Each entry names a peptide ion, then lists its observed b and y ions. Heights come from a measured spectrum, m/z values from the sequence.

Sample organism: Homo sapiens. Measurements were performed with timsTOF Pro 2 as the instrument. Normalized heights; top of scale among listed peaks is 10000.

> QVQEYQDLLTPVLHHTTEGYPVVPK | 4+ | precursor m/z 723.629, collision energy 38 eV
  [244.166 4077] y2
  [343.234 5283] y3
  [485.235 1844] b4
  [539.355 4043] y5
  [614.322 390] y11^2
  [648.299 3298] b5
  [702.419 2340] y6
  [739.394 4292] y13^2
  [759.440 2163] y7
  [776.357 2305] b6
  [788.928 2979] y14^2
  [837.454 10000] y15^2
  [887.978 3333] y16^2
  [888.483 3545] y8
  [891.384 4539] b7
  [944.520 2837] y17^2
  [989.530 2163] y9
  [1004.468 1986] b8
  [1058.575 319] y19^2
  [1090.578 2234] y10
  [1122.605 674] y20^2
  [1218.600 709] b10
  [1227.637 1241] y11

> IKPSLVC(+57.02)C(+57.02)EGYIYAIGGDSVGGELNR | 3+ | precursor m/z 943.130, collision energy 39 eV
  [622.815 6343] y13^2
  [645.331 5122] y6
  [744.400 10000] y7
  [884.444 3901] b15^2
  [946.459 2603] y9
  [1003.480 4958] y10
  [1060.502 4714] y11
  [1173.586 3088] y12
  [1244.623 3496] y13

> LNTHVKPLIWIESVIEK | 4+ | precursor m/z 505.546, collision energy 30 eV
  [276.155 3784] y2
  [347.206 8130] b6^2
  [389.239 3411] y3
  [452.274 5840] b8^2
  [466.241 3037] b4
  [488.308 3599] y4
  [508.816 9253] b9^2
  [565.309 6450] b5
  [575.340 2571] y5
  [601.856 10000] b10^2
  [658.398 4299] b11^2
  [693.404 1121] b6
  [704.383 3364] y6
  [790.457 1823] b7
  [817.467 4626] y7
  [903.541 3552] b8
  [1016.625 3879] b9
  [1202.704 3318] b10